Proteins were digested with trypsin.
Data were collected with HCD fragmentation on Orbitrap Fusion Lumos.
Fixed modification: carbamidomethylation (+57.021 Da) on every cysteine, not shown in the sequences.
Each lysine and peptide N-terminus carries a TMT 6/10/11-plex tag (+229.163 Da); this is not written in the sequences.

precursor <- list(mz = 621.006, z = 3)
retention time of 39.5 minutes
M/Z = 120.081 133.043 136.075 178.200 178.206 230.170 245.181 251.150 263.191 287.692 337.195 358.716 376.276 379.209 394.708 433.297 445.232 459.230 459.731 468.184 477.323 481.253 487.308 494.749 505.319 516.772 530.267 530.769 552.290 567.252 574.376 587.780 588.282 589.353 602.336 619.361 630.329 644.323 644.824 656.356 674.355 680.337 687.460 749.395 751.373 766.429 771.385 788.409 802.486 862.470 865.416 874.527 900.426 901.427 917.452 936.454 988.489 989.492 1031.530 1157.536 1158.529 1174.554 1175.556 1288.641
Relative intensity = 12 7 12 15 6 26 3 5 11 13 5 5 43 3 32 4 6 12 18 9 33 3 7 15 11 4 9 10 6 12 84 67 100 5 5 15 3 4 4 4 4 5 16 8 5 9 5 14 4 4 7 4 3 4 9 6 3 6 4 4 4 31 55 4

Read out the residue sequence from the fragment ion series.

Precursor (3+) at m/z 621.006: neutral mass 1859.996 Da.

y series | from C-terminus | start H2O + H+ (19.018):
y1 376.276: +357.258 = K(+229.16)
y2 477.323: +101.047 = T
y3 574.376: +97.053 = P
y4 687.460: +113.084 = L/I
y5 802.486: +115.026 = D
From the last y ion to the whole peptide (MH+): 1058.52 = an unresolved gap

Reading from the N-terminal end, the b series starts at a proton (1.007):
b ion 788.409: +787.402 = an unresolved gap
b ion 917.452: +129.043 = E
b ion 988.489: +71.037 = A
b ion 1174.554: +186.065 = a gap, perhaps W, or A + D, or E + G

Across the two ladders, b 988.489 to the complement of y 802.486: 71.04 = A

Putting the steps together: [gap 787.402]EAADLPTK. This is not a full sequence. Read L as L or I.

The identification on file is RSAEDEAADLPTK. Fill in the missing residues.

787.402 Da is (+229.16)-RSAED, whose residues add up to 787.403.
Calculated mass 1859.999 Da; observed 1859.996 Da.

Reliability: 99%
Fragment ions: [(376.276, "y1"), (477.323, "y2"), (574.376, "y3"), (287.692, "y3²⁺"), (687.460, "y4"), (802.486, "y5"), (337.195, "b4²⁺"), (788.409, "b5"), (394.708, "b5²⁺"), (917.452, "b6"), (459.230, "b6²⁺"), (988.489, "b7"), (494.749, "b7²⁺"), (530.267, "b8²⁺"), (1174.554, "b9"), (587.780, "b9²⁺"), (644.323, "b10²⁺"), (656.356, "b4-NH3"), (771.385, "b5-NH3"), (900.426, "b6-NH3"), (1157.536, "b9-NH3"), (230.170, "tag ion"), (530.769, "b8²⁺ iso1"), (644.824, "b10²⁺ iso1"), (901.427, "b6-NH3 iso1")]